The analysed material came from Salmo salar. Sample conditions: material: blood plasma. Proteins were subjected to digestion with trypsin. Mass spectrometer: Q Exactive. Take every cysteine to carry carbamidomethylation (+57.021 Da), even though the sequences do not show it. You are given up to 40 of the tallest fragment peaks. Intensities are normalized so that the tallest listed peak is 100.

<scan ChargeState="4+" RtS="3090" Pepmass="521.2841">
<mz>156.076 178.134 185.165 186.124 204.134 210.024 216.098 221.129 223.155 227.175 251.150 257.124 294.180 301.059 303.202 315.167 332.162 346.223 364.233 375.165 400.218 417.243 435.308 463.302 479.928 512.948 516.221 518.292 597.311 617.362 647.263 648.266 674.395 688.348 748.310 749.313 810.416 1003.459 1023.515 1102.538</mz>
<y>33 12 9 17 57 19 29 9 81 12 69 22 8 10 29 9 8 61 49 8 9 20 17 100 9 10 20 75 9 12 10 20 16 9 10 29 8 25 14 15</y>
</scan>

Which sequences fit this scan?
1. HILVPFSHKGEYGVTNVGK - very high

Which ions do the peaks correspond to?
204.134 -> y2; 303.202 -> y3; 417.243 -> y4; 518.292 -> y5; 617.362 -> y6; 1023.515 -> y10; 688.348 -> y13^2; 810.416 -> y15^2; 251.150 -> b2; 364.233 -> b3; 463.302 -> b4; 186.124 -> y2-18; 400.218 -> y4-17; 346.223 -> b3-18; 223.155 -> a2; 435.308 -> a4; 216.098 -> int(TN); 227.175 -> int(IL); 315.167 -> int(KGE); 332.162 -> int(PFS); 597.311 -> int(PFSHK)